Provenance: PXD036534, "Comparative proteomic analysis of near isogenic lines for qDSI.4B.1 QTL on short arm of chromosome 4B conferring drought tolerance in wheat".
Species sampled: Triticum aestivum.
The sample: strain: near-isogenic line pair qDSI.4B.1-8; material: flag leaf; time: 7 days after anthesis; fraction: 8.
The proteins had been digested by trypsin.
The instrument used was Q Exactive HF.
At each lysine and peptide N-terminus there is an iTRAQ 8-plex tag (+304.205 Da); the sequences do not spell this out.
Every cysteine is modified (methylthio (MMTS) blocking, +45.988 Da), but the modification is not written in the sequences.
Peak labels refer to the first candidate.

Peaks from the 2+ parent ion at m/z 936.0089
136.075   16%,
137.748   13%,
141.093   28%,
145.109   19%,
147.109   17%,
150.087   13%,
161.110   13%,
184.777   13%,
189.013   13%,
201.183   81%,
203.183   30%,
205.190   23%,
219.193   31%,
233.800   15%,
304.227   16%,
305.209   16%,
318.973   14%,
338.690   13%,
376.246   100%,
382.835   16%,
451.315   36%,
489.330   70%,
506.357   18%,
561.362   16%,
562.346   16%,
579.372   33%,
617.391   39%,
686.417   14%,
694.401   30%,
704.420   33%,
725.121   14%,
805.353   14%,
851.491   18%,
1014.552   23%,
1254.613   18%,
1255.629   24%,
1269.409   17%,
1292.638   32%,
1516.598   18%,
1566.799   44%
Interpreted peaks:
ion	m/z
y1+	451.315
y2+	579.372
y3+	694.401
y7+	1254.613
b1+	376.246
b2+	489.330
b3+	617.391
b4+	704.420
b5+	851.491
b6+	1014.552
b8+	1292.638
y2-H2O+	561.362
y2-NH3+	562.346
b4-H2O+	686.417
immonium Y	136.075
tag ion	305.209
Proposed peptide: ALQSFYYDQK (confidence 0.99)
Formula: C73[13C]14H131N19[15N]2O24; Calculated monoisotopic mass: 1870.0086 Da; Intensity explained: 50%; Backbone bonds with an ion: 9 of 9; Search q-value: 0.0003; Measured neutral mass: 1870.003 Da